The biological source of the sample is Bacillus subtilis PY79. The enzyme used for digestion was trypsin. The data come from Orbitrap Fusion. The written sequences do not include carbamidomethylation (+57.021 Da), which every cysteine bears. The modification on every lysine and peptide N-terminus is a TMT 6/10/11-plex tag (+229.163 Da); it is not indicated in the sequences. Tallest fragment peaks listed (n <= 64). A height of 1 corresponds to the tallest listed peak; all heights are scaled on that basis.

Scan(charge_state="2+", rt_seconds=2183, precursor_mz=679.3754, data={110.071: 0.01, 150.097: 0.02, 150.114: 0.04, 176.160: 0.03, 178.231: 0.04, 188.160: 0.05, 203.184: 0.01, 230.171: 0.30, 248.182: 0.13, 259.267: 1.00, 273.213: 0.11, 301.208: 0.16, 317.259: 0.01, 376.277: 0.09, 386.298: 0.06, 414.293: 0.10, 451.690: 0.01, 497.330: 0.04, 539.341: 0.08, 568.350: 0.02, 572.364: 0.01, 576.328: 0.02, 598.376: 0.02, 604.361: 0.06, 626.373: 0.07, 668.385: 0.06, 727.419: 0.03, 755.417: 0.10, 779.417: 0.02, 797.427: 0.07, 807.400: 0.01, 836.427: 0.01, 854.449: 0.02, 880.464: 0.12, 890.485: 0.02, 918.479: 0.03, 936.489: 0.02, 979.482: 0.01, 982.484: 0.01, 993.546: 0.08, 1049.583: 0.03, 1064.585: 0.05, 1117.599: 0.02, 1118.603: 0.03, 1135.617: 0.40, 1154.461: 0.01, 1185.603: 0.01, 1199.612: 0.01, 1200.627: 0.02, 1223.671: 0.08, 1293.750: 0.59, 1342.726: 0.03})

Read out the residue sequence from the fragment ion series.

Neutral mass 1356.736 Da (precursor m/z 679.3754, 2+).

In the y series, reading runs from the C-terminus and begins at water plus a proton (19.018):
y1 376.277: +357.259 = K(+229.16)
y2 539.341: +163.064 = Y
y3 668.385: +129.044 = E
y4 797.427: +129.042 = E
Gap between the last y ion and the whole peptide (MH+): 560.32 = a gap, not read here

b series from the N-terminal end, starting value H+ (1.007):
b1 301.208: +300.201 = A with the terminal +229.16
b2 414.293: +113.085 = L/I
b(n) 982.484: +568.191 = a gap, not read here
Last b -> MH+ - H2O (whole peptide): 357.25 = K(+229.16)

b 414.293 plus y 797.427 differs from the neutral mass plus two protons by 147.03 = M(+15.99)

For the matched peptide, ALM[Oxidation]EEYK, the calculated mass is 1356.736 Da. Telling L from I takes more than these masses.

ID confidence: 0.99
Peak identities:
* 230.171 = intact tag
* 273.213 = a1
* 301.208 = b1
* 376.277 = y1
* 386.298 = a2
* 414.293 = b2
* 497.330 = b3-CH4SO
* 539.341 = y2
* 626.373 = b4-CH4SO
* 668.385 = y3
* 755.417 = b5-CH4SO
* 779.417 = y4-H2O
* 797.427 = y4
* 880.464 = y5-CH4SO
* 918.479 = b6-CH4SO
* 982.484 = b6
* 993.546 = y6-CH4SO